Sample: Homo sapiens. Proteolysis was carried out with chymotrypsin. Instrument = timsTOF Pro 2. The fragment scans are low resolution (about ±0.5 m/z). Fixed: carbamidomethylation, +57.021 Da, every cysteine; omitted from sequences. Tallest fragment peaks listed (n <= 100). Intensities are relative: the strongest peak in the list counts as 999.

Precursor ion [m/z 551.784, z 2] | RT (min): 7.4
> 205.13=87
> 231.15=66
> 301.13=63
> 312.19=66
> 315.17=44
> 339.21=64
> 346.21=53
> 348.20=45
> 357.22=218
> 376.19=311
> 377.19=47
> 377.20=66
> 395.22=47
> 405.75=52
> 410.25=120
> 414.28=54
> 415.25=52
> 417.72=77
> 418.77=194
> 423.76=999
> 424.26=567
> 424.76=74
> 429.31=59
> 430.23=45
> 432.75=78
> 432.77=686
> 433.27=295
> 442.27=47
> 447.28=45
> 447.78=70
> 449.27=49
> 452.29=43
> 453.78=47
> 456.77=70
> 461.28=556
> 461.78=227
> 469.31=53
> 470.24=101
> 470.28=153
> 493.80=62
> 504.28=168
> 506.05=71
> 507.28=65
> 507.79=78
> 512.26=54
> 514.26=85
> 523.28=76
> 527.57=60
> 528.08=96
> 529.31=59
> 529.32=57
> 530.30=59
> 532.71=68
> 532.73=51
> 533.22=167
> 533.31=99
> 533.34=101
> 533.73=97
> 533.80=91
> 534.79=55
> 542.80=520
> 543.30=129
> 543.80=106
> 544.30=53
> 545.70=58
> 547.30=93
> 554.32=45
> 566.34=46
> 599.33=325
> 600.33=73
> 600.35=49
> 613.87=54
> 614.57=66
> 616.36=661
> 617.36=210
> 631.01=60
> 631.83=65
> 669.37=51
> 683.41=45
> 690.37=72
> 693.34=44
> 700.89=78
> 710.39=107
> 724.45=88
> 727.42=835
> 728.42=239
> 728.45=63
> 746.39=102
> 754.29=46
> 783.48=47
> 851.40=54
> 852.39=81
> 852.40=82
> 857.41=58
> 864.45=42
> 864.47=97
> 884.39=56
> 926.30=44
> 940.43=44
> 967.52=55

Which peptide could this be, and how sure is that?
RAELEKHGY, confident, 99%

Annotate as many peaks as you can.
- b3-H2O, 339.21
- b3, 357.22
- y3, 376.19
- y3 isotope, 377.19
- b7²⁺, 432.77
- b4-H2O, 452.29
- b8²⁺, 461.28
- b4, 470.28
- y4, 504.28
- prec-H2O²⁺, 542.80
- b5, 599.33
- b5 isotope, 600.33
- b6-NH3, 710.39
- b6, 727.42
- y6, 746.39
- y7-H2O, 857.41
- b7, 864.47